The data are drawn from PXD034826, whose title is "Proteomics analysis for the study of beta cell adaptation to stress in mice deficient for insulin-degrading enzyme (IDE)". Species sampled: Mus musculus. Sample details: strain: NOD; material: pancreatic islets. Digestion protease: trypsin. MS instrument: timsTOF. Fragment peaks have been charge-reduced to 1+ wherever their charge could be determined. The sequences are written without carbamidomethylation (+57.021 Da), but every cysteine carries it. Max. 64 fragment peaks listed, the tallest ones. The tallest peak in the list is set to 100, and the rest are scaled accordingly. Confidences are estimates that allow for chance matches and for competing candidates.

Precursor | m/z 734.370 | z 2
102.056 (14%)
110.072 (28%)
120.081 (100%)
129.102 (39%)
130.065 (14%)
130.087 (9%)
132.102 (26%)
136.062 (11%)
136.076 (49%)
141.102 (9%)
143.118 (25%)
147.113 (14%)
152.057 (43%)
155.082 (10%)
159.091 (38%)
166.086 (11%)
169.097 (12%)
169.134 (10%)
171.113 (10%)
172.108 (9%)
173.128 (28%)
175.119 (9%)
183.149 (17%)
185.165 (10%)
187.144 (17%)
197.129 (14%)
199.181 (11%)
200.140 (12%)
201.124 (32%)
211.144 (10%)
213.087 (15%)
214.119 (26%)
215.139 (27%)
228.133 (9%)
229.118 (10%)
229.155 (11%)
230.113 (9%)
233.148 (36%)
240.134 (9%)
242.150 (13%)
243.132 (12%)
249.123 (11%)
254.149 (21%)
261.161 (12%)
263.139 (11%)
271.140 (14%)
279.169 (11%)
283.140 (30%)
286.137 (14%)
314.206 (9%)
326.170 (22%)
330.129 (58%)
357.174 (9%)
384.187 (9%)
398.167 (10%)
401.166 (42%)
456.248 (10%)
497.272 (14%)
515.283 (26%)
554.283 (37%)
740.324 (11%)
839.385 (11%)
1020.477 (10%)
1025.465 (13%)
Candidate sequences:
- VNGEPLDLDPGQTL	0.80
Precursor neutral mass: 1466.725 Da
Annotation: 102.056 [immonium E], 132.102 [y1], 214.119 [b2], 215.139 [y2-H2O], 233.148 [y2], 271.140 [b3], 497.272 [y5-H2O], 515.283 [y5]